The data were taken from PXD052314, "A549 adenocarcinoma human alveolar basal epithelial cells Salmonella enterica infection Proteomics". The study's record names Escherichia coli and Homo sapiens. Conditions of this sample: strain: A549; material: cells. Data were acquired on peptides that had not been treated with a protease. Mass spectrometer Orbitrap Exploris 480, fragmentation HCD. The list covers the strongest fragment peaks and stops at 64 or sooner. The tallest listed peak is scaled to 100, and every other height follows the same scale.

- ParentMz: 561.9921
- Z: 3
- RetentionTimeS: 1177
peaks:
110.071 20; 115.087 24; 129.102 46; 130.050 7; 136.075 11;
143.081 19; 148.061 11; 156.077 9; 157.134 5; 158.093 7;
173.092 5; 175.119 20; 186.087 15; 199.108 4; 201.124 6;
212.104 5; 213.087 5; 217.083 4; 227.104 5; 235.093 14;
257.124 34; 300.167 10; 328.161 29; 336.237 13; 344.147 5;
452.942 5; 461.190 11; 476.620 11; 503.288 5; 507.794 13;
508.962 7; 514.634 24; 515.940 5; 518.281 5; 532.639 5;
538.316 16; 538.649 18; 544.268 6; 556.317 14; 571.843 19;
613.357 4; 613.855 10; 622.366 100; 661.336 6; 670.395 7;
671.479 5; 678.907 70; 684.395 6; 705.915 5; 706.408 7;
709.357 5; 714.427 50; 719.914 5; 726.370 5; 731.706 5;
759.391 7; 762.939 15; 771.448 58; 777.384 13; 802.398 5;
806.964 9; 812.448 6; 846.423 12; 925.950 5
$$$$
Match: AANAITKNNDLVRKR
Conf.: 99%
Alternatives: none close
PTMs: none | Calculated monoisotopic mass: 1682.9540 Da | Mass error: +0.3 ppm | Share of listed intensity explained: 67% | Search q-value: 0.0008 | Protein: Tropomodulin-3 (TMOD3, Q9NYL9) | Protein positions: 331-345 | Observed mass: 1682.954 Da | Residues whose order the peaks leave open: N8-D10, L11-K14
Ions assigned: y10^2+ (622.366) | y11^2+ (678.907) | y13^2+ (771.448) | y12^2+ (714.427) | b3 (257.124) | b4 (328.161) | a2 (115.087) | y13^3+ (514.634) | y1 (175.119) | b2 (143.081) | y9^2+ (571.843) | y14^3+ iso1 (538.649) | y14^3+ (538.316) | int. AN (186.087) | y13-17^2+ (762.939) | precursor-17^3+ (556.317) | y5^2+ (336.237) | y8^2+ (507.794) | y12^3+ (476.620) | a4 (300.167) | y10-17^2+ (613.855) | y14^2+ (806.964) | y1-17 (158.093) | b7 (670.395) | y12-17^2+ (705.915) | y10-18^2+ (613.357)